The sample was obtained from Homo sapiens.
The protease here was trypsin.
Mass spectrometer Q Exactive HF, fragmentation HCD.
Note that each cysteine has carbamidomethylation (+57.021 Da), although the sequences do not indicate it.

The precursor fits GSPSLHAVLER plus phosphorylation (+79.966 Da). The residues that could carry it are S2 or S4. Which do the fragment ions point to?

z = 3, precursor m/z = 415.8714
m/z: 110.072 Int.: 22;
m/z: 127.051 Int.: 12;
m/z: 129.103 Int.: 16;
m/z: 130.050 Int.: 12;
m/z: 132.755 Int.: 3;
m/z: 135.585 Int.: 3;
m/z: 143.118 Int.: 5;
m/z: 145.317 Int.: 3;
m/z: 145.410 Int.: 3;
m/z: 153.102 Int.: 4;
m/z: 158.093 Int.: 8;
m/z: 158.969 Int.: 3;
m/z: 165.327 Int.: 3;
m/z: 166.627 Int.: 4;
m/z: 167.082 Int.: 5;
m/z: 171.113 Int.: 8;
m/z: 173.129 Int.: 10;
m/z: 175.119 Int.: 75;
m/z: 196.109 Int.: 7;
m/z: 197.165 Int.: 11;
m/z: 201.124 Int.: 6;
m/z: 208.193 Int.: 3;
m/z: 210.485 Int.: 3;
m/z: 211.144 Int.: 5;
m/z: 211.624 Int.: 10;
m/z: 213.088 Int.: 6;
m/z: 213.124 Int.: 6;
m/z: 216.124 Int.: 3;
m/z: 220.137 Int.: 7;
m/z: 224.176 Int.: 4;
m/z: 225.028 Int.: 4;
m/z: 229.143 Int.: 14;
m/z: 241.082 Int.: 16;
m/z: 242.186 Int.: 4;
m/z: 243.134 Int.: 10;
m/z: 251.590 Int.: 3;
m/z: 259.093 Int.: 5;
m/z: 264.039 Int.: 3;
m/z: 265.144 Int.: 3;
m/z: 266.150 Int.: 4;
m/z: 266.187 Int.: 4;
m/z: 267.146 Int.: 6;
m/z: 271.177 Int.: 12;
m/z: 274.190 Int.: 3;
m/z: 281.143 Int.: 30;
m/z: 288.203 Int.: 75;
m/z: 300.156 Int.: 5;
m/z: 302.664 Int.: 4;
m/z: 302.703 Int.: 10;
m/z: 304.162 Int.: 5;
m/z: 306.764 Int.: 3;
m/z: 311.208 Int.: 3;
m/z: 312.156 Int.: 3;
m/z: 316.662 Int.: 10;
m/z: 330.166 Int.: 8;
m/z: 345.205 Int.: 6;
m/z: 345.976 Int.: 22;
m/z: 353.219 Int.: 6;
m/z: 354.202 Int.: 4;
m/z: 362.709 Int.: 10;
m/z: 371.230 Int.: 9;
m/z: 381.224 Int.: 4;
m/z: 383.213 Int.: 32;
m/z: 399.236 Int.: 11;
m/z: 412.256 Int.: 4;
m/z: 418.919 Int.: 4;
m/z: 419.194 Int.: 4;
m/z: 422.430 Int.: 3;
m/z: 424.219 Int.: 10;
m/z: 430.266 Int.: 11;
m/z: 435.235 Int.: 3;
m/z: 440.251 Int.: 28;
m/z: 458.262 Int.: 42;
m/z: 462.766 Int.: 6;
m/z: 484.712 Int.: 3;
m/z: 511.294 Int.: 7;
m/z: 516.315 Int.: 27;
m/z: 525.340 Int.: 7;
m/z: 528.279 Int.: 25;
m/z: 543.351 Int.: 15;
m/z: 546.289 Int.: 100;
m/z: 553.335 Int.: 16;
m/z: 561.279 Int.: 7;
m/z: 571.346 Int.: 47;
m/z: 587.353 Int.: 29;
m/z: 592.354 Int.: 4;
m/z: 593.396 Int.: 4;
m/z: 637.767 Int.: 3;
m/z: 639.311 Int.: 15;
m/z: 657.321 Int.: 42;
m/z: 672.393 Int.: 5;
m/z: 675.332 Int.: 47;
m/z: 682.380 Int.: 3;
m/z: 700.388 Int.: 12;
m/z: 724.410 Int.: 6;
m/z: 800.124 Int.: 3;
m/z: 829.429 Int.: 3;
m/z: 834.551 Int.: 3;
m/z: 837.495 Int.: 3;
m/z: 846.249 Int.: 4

Site assignment: S2 (GS(ph)PSLHAVLER). There is a fit between b2 at 225.028, y8^2 at 462.766 and y9^2 at 511.294 and S2, and none between b2 at 225.028, y8^2 at 462.766 and y9^2 at 511.294 and S4.

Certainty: 0.99
Ions assigned: 110.072 imm. H, 127.051 b2-H3PO4, 158.093 y1-NH3, 175.119 y1, 225.028 b2, 281.143 b6-H3PO4^2, 304.162 y2, 316.662 b7-H3PO4^2, 362.709 y6^2, 383.213 precursor-H3PO4^3, 399.236 y3-H2O, 424.219 b5-H3PO4, 435.235 int(PSLH), 462.766 y8^2, 511.294 y9^2, 516.315 y4, 561.279 b6-H3PO4, 587.353 y5, 724.410 y6, 837.495 y7
Further peaks fit a co-eluting peptide: KIESLEEEIR, 3+, precursor 415.89. Ions: 242.186 b2, 288.203 y2, 371.230 b3, 458.262 b4, 546.289 y4, 571.346 b5, 675.332 y5, 700.388 b6, 829.429 b7